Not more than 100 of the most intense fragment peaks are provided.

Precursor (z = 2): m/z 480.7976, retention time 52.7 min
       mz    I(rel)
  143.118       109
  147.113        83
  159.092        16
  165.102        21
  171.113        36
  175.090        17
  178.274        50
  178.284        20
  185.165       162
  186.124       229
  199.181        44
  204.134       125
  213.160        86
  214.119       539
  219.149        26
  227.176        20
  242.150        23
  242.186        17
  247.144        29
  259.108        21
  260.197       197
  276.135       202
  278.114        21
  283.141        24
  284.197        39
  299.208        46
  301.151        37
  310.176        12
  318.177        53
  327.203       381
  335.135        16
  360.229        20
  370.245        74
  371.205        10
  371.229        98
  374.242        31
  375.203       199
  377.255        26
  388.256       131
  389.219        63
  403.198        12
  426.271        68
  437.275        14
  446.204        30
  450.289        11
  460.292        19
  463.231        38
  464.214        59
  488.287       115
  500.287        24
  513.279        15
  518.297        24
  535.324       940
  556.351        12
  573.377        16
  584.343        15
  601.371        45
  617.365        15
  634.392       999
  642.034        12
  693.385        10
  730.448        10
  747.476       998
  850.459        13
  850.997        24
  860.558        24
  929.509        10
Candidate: (carb)-GILVFQLK (90%)
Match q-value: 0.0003; Precursor neutral mass: 959.581 Da; Order taken from the database: none
Explained peaks:
  147.11 y1
  260.20 y2
  388.26 y3
  535.32 y4
  634.39 y5
  747.48 y6
  374.24 y6(2+)
  860.56 y7
  214.12 b2
  327.20 b3
  426.27 b4
  242.19 y2-18
  370.25 y3-18
  371.23 y3-17
  518.30 y4-17
  617.37 y5-17
  730.45 y6-17
  186.12 a2
  299.21 a3
  185.17 LV-28 internal
  199.18 IL-28 internal
  213.16 LV internal
  219.15 VF-28 internal
  227.18 IL internal
  242.15 QL internal
  247.14 VF internal
  276.14 FQ internal
  360.23 LVF internal
  375.20 VFQ internal
  389.22 FQL internal
  488.29 LVFQ internal

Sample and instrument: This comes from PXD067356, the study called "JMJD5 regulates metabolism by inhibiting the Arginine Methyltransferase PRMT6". The study covers Homo sapiens and Mus musculus. PAC digest on HILIC beads (KingFisher) with trypsin; nanoLC on 25 cm Aurora C18 column, 70 min gradient; Orbitrap Fusion Lumos, DIA mode (45 windows). The sample: genotype: JMJD5 catalytically dead mutant. Proteolysis was carried out with trypsin. The peptide ions were fragmented by HCD; the mass spectrometer was Orbitrap Fusion Lumos.